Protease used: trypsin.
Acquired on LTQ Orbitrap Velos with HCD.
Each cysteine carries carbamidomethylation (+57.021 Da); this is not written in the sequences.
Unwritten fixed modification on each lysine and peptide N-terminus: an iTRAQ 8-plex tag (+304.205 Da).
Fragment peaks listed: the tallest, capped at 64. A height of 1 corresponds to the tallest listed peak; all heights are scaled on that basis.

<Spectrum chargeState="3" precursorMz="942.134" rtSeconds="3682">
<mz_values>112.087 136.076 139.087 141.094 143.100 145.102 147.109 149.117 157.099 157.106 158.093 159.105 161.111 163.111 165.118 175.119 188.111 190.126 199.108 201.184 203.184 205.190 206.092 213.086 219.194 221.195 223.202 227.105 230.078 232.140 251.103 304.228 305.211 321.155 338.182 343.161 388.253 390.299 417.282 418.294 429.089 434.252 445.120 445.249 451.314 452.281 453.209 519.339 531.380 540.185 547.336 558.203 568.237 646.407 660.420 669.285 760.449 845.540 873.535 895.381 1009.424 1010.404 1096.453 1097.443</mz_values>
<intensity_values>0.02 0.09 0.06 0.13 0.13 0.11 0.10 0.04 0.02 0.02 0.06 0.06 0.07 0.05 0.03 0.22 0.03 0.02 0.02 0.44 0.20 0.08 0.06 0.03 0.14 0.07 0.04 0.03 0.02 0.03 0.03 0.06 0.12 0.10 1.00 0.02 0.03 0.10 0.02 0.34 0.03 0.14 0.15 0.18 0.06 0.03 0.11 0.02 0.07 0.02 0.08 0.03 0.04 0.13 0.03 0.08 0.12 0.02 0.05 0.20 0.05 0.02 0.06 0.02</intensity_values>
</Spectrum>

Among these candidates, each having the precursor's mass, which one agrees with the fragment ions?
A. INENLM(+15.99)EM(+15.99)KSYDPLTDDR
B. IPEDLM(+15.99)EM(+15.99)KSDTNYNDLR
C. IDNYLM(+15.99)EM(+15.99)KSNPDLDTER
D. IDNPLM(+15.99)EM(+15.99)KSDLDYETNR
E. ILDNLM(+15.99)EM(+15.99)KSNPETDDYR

Answer E: ILDNLM(+15.99)EM(+15.99)KSNPETDDYR. b and y ions with a match: 2 for A, 3 for B, 2 for C, 2 for D and 14 for E.

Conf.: very high, 99%
Annotation: y1 175.119, y2 338.182, y3 453.209, y3²⁺ 227.105, y4 568.237, y5 669.285, y7 895.381, y8 1009.424, y9 1096.453, b1 418.294, b2 531.380, b3 646.407, b4 760.449, b5 873.535, y1-H2O 157.106, y1-NH3 158.093, y2-NH3 321.155, a1 390.299, a5 845.540, DN internal 230.078, LDN internal 343.161, PETDD internal 558.203, imm. R-NH3 112.087, imm. Y 136.076, intact tag 305.211, y9 M+1 1097.443